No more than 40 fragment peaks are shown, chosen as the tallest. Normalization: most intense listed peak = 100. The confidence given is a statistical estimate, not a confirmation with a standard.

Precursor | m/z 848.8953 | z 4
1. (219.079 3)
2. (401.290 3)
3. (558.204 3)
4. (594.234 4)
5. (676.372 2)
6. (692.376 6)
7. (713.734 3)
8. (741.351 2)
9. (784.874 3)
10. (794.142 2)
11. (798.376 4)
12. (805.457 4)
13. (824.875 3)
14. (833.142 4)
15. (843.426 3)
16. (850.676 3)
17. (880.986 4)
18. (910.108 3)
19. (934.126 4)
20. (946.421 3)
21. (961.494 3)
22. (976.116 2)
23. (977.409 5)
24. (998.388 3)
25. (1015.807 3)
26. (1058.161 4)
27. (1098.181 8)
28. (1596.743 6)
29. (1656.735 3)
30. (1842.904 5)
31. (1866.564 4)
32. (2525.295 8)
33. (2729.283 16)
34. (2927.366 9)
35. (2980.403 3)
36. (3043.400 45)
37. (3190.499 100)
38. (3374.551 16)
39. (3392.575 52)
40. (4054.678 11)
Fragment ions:
- 401.29: y3 +LLR
- 692.38: y5 +M[Dioxidation]Q
- 805.46: y6 +I
- 910.11: y23^3
- 3043.40: y26 +DEA
- 3190.50: y27 +F
- 798.38: y27^4
- 594.23: b5
- 998.39: b9
- 3392.58: parent
- 219.08: internal-AM[Oxidation]
Top hit: TTFDEAM[Oxidation]ADLHTLSEDSYKDSTLIM[Dioxidation]QLLR - tentative

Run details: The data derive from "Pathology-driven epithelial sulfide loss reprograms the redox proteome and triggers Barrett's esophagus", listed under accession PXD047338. Origin (species): Homo sapiens. Sample conditions: material: esophageal biopsy. enzyme=trypsin. Analysis was carried out on timsTOF Pro 2.